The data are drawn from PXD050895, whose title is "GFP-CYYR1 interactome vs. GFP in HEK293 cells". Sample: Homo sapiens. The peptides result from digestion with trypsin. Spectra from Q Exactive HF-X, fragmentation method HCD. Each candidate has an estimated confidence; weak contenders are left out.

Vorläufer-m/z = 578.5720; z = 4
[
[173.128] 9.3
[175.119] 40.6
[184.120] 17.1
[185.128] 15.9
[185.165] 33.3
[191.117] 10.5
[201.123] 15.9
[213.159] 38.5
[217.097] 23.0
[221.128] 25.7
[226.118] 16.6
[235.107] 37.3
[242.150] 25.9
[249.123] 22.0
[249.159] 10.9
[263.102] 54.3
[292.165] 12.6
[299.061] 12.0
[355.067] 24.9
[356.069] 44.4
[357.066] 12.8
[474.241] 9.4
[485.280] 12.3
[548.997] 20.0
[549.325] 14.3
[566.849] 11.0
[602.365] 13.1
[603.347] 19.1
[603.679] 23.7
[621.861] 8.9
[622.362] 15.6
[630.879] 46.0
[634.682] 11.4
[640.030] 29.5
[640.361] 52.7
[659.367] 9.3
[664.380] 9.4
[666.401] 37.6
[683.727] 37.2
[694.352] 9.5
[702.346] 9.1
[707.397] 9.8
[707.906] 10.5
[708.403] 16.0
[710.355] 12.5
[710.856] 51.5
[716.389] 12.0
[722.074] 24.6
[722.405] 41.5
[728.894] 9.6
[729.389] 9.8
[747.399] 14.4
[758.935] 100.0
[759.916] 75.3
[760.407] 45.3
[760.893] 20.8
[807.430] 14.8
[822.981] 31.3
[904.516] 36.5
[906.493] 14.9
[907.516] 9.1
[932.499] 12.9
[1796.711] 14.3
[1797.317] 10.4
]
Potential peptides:
1) FDLQYKGQAGALERPVLIHR 0.99
Calculated mass: 2310.2597 Da
Error: -0.3 ppm
Explained intensity: 42%
Bonds covered: 10 of 19
Organism: Homo sapiens
Peaks accounted for: 175.119: y1, 235.107: a2, 242.150: int. GAL, 263.102: b2, 548.997: y15+++, 566.849: y9++, 602.365: y10++, 603.347: y16+++, 603.679: y16+++ 13C, 622.362: y11-NH3++, 630.879: y11++, 666.401: y12++, 683.727: y18+++, 702.346: b13-H2O++, 722.074: y19+++, 722.405: y19+++ 13C, 758.935: y14++, 822.981: y15++, 904.516: y16++